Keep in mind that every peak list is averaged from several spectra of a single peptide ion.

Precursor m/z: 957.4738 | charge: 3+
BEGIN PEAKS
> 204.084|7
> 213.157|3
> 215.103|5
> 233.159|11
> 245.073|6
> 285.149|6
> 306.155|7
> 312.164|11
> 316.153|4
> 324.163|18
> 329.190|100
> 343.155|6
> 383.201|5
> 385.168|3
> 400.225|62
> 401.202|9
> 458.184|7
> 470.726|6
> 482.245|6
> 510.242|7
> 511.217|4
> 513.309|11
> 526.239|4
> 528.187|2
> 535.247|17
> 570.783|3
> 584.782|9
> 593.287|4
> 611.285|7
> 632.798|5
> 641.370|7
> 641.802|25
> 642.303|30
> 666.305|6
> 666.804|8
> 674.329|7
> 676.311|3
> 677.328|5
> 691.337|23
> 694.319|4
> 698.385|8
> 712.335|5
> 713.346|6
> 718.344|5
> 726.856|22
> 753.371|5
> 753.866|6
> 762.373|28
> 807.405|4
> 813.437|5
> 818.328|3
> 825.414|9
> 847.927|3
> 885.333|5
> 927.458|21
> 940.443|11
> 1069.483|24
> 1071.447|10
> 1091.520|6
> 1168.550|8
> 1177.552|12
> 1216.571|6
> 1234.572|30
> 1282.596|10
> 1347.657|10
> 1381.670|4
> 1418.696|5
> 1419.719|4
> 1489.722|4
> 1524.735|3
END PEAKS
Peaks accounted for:
y3	329.190
y4	400.225
y5	513.309
y6	641.370
y7	698.385
y9	927.458
y11	1177.552
y12	1234.572
y13	1347.657
y13++	674.329
y14	1418.696
y15	1489.722
b3	324.163
b4	510.242
b5	611.285
b6	712.335
b7	825.414
b8	940.443
b8++	470.726
b9	1069.483
b9++	535.247
b10	1168.550
b10++	584.782
b11	1282.596
b11++	641.802
b12	1381.670
b12++	691.337
b13++	726.856
b14++	762.373
y3-NH3	312.164
y4-NH3	383.201
y12-H2O	1216.571
b5-H2O	593.287
b6-H2O	694.319
b7-H2O	807.405
b9-H2O++	526.239
b11-H2O++	632.798
b13-NH3++	718.344
b14-H2O++	753.371
b14-NH3++	753.866
a4	482.245
int DE	245.073
int NVA	285.149
int EVN	343.155
int DEVN	458.184
b11++ isotope	642.303
y14 isotope	1419.719
Candidates: {"VSHWTTLDEVNVAAIGSYDNGQIAPGR": "firm, 99%"}
PTMs: none | Molecular formula: C125H192N36O42 | Calculated monoisotopic mass: 2869.3995 Da | Cleavages seen: 20 of 26 | Stretches of unproven order: V1-H3, S17-Y18, D19-N20, P25-R27

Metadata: The sample was taken from Zea mays. Fragmentation used: CID.